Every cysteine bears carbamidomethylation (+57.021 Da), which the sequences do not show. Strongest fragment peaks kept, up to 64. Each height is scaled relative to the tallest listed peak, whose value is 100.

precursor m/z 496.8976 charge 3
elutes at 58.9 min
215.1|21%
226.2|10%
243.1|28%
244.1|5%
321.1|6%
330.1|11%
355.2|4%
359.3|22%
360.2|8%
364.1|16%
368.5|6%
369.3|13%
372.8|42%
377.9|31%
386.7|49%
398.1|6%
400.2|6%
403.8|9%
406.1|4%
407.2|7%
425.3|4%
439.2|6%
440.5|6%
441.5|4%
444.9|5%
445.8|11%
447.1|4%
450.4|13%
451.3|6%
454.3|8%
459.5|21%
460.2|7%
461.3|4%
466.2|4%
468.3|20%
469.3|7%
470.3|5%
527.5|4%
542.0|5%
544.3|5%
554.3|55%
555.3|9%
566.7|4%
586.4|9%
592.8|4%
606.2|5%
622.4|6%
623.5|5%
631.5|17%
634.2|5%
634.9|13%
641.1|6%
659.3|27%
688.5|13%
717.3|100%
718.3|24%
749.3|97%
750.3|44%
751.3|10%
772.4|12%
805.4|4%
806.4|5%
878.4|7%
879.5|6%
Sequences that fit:
1. SREGNDLYFEMK - 99%
Formula: C64H97N17O22S
Calculated mass: 1487.6715 Da
Intensity explained: 41%
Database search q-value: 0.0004
Protein match: ATP synthase subunit beta (atpD, Q601Z5)
Neutral mass: 1487.671 Da
Order not fixed by the main ion series: S1-N5, M11-K12
What each peak is:
y3 407.2
y4 554.3
y5 717.3
y5^2+ 359.3
b5 544.3
b6 659.3
b6^2+ 330.1
b7 772.4
b7^2+ 386.7
b8^2+ 468.3
b10^2+ 606.2
b2-H2O 226.2
b3-H2O 355.2
b7-H2O^2+ 377.9
y4 M+1 555.3
y5 M+1 718.3

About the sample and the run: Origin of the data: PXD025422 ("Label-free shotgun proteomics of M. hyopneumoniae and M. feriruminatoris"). Species in the dataset: Mesomycoplasma hyopneumoniae 232 and Mycoplasma feriruminatoris. Recorded for this sample: strain: 232; material: cells; medium: Hayflick medium without glucose with 0.5% sodium pyruvate; time: 48 h growth. Enzymatic digestion was performed using trypsin. Data were collected with CID fragmentation on LTQ Orbitrap Velos. Fragments were measured at unit resolution, so match them within 0.5 m/z.